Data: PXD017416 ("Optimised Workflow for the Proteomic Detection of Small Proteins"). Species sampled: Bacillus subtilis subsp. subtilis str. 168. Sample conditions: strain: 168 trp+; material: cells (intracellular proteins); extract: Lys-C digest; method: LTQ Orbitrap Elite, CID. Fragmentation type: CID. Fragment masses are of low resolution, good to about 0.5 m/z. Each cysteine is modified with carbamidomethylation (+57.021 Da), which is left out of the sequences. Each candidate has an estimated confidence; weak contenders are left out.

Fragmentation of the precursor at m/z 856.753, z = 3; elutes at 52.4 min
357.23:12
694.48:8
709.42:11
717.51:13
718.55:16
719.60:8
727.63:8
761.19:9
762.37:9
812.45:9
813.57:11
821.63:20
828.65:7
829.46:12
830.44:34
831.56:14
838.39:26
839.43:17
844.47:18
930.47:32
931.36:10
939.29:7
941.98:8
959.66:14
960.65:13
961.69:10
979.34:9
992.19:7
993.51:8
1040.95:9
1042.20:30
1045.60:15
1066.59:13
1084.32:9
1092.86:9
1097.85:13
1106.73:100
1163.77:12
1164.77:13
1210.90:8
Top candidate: KPLEELELDDLDLDEEDAEPKL
Conf.: tentative
Lower-ranked matches: none in contention
Neutral mass: 2567.237 Da
Labelled peaks: 357.23 = y(3), 762.37 = b(13) 2+, 930.47 = y(8), 931.36 = y(8) M+1, 1042.20 = b(18) 2+ or y(18)-H2O 2+, 1045.60 = y(9), 1106.73 = b(19) 2+